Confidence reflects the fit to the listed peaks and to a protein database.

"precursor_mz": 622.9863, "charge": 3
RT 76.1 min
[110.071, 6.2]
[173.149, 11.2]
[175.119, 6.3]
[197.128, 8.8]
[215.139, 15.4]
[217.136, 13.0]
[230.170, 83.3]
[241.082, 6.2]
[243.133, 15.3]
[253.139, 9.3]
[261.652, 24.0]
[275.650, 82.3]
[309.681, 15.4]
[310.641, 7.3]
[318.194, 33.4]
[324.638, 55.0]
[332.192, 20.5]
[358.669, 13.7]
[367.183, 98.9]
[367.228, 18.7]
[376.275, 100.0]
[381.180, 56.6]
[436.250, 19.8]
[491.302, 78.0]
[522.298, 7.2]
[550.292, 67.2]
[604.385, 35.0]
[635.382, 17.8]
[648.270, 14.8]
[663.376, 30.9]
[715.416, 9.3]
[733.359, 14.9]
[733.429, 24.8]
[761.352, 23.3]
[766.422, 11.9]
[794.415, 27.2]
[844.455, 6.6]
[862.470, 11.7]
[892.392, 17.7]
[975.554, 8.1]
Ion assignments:
110.071 imm(H)
215.139 int. LE-CO
230.170 tag ion
243.133 int. LE
275.650 b3-H3PO4++
324.638 b3++
332.192 b4-H3PO4++
367.228 b1
376.275 y1
381.180 b4++
436.250 b2-H3PO4
491.302 y2
550.292 b3-H3PO4
604.385 y3
648.270 b3
663.376 b4-H3PO4
715.416 y4-H2O
733.359 a4
733.429 y4
761.352 b4
794.415 b5-H3PO4
844.455 y5-H2O
862.470 y5
892.392 b5
975.554 y6
First choice: (+229.16)-HS(+79.97)NLMLEELDK(+229.16) - almost certain
Elemental formula: C72[13C]8H134N17[15N]2O27PS
Mass error: +0.4 ppm
Intensity explained: 75%
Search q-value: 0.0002

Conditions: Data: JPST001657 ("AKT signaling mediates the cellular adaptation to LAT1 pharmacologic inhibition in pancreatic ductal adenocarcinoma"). The sample comes from Homo sapiens. The study asks how pancreatic cancer cells adapt to pharmacologic inhibition of the amino acid transporter LAT1. MIA PaCa-2 cells were treated with the LAT1 inhibitor JPH203, and a second experiment combined it with the AKT inhibitor MK-2206. Each experiment is one TMT-multiplexed set: the phosphoproteomics set was enriched by IMAC and run as several fractions, and the combination set was run as two runs. Cleaved with trypsin. The peptides were measured on Q Exactive.